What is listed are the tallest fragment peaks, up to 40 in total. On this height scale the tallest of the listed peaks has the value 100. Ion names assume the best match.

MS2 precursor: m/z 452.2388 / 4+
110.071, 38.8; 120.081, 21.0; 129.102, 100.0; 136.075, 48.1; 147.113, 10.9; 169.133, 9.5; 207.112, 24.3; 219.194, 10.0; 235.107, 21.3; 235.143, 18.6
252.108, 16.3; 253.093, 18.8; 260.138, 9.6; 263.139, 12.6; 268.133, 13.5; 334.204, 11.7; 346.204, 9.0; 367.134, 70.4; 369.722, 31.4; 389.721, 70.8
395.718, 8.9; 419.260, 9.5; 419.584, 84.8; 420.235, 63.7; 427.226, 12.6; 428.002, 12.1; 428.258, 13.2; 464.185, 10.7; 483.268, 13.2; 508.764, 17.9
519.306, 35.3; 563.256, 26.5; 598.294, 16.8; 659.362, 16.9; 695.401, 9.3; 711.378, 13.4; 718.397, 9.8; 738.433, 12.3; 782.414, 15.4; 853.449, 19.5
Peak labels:
147.113	y1+
346.204	y3+
483.268	y4+
598.294	y5+
711.378	y6+
782.414	y7+
853.449	y8+
427.226	y8++
508.764	y9++
252.108	b3+
367.134	b4+
464.185	b5+
563.256	b6+
395.718	b8++
129.102	y1-H2O+
110.071	imm H
136.075	imm Y
Rank 1: GGHDPVKVYAALDHAQK
Posterior probability: 99%
Not ruled out: n/a
Mods: none; Elemental formula: C80H124N24O24; Cleavages seen: 12 of 16; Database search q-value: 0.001; Measured neutral mass: 1804.926 Da

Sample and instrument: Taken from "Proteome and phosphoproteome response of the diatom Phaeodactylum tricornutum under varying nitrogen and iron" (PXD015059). Proteolysis was carried out with trypsin. Data acquired on LTQ Orbitrap Velos.